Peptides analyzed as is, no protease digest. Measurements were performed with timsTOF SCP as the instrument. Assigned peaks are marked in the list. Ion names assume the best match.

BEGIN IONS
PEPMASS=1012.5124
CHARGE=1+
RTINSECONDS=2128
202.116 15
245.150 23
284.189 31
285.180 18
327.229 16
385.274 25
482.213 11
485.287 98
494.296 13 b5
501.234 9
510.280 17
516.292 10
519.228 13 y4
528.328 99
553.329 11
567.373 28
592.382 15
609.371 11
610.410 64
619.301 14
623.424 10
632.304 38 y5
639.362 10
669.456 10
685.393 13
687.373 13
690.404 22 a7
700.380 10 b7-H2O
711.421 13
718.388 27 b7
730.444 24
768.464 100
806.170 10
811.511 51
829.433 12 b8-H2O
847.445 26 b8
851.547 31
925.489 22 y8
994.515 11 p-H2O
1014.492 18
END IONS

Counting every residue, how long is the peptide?
Number of residues: 9.

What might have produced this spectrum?
SPPVLSHEF
How sure: 0.99

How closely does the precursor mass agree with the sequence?
By calculation the m/z is 1012.5098, which means an error of +2.5 ppm.

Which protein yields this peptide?
Translocating chain-associated membrane protein 1 (TRAM1, Q15629), residues 10 to 18.

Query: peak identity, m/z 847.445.
At m/z 847.445 the ion is b8, which denotes the first 8 residues (SPPVLSHE), charge 1+.